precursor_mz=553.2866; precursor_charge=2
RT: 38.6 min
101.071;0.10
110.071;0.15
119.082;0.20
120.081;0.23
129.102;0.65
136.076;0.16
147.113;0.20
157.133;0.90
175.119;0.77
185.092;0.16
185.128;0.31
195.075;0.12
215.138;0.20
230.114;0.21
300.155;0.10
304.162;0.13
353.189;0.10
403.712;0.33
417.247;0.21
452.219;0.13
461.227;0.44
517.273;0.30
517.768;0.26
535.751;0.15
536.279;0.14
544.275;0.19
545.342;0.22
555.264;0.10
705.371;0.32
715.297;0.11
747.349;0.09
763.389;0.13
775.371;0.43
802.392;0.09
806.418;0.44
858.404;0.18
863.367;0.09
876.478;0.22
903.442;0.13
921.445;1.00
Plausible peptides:
1. ALDTC(+57.02)KIER | 0.99
Mods: carbamidomethylation on C5; Formula: C45H80N14O16S; Mass error: -1.0 ppm; Explained intensity: 56%; Cleavages seen: 8 of 8; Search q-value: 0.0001; Protein match: Microsomal triglyceride transfer protein large subunit (Mttp, O08601); Protein positions: 190-198; Protein's organism: Mus musculus; Precursor neutral mass: 1104.559 Da; Residues whose order the peaks leave open: none
Fragment assignments: 921.445 (y(7)) | 157.133 (a(2)) | 175.119 (y(1)) | 461.227 (y(7)^2+) | 806.418 (y(6)) | 403.712 (y(6)^2+) | 705.371 (y(5)) | 185.128 (b(2)) | 517.768 (y(8)^2+) | 545.342 (y(4)) | 417.247 (y(3)) | 452.219 (y(7)-H2O^2+) | 304.162 (y(2)) | 903.442 (y(7)-H2O) | 300.155 (b(3)) | 353.189 (y(5)^2+)

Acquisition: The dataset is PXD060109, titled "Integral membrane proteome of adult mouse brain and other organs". Source species: Mus musculus. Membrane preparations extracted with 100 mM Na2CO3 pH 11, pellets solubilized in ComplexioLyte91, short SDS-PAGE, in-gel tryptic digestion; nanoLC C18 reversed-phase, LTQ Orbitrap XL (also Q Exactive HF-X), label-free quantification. Recorded for this sample: genotype: wild type; material: intestine; extract: integral membrane fraction (carbonate-extracted); time: adult. For digestion, trypsin was used.